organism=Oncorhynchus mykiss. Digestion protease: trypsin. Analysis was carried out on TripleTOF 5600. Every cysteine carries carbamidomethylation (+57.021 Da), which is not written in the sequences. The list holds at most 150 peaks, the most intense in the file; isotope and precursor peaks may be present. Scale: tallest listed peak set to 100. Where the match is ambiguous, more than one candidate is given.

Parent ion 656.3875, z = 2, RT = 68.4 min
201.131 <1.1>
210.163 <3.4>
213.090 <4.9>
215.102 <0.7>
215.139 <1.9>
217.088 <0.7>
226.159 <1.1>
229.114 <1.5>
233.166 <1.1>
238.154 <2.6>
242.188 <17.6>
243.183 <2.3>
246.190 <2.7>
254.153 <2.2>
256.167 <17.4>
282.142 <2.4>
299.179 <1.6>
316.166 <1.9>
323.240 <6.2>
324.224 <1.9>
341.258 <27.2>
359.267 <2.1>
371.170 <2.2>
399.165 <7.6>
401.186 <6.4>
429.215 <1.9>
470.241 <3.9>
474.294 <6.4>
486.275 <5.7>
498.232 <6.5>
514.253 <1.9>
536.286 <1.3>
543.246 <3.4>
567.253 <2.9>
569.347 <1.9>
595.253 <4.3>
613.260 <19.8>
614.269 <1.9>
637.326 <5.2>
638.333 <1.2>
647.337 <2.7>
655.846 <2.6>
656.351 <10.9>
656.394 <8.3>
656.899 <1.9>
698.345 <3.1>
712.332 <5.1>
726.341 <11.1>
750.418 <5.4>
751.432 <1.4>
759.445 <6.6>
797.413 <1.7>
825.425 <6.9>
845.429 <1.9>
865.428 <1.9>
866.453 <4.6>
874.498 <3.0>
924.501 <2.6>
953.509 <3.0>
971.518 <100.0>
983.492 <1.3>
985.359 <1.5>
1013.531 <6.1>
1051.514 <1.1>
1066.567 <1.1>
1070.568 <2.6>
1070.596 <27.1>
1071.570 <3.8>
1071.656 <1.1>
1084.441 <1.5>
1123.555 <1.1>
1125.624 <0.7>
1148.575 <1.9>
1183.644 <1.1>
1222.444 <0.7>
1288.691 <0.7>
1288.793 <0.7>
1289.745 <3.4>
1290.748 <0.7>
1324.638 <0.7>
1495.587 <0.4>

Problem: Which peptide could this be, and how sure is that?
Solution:
1) LKVPDWVDIVK, near certain, 99%

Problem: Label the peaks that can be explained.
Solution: int. PD at 213.090, int. VD at 215.102, b2 at 242.188, b3 at 341.258, y3 at 359.267, int. PDW at 399.165, int. DWV at 401.186, y4 at 474.294, prec²⁺ at 656.394, prec²⁺+i at 656.899, y6 at 759.445, b8 at 953.509, y8 at 971.518, y9 at 1070.596

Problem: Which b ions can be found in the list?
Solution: b2, b3 and b8.

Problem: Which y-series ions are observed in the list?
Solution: y3, y4, y6, y8 and y9.

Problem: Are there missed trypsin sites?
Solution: 1: after K2.

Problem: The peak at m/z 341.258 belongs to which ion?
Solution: m/z 341.258, ion b3, the first 3 residues (LKV), charge 1+.